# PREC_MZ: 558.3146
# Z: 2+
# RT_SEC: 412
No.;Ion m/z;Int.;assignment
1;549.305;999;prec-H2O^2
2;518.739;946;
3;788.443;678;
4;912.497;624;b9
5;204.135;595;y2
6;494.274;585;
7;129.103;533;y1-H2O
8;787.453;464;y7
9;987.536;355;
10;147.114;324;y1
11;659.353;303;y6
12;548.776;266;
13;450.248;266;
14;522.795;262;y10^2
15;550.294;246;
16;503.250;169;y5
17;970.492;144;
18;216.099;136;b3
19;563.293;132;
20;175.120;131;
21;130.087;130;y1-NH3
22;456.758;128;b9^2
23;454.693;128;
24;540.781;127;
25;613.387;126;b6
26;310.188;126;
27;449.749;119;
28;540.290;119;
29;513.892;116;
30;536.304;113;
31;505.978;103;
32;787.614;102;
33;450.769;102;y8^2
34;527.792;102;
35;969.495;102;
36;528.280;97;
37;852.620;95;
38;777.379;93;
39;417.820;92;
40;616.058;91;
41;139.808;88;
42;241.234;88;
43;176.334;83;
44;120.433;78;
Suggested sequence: AGSIKRPSDGK (0.99)
Chemical formula: C46H82N16O16
Calculated monoisotopic mass: 1114.6095 Da
Precursor mass error: +4.6 ppm
Matched intensity: 46%
Cleavages seen: 7 of 10
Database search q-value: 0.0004
Neutral mass: 1114.615 Da

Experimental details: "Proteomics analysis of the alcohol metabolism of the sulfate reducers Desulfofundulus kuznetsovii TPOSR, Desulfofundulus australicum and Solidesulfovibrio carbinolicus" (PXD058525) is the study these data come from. Recorded for this sample: material: cells; genotype: wild type; treatment: electron donor: methanol; dose: 20 mM; medium: sulfate basal medium with cobalt and vitamin B12; time: mid-exponential phase. Proteolytic enzyme: trypsin. Peptides were fragmented with HCD and the spectra were recorded on Orbitrap Exploris 480.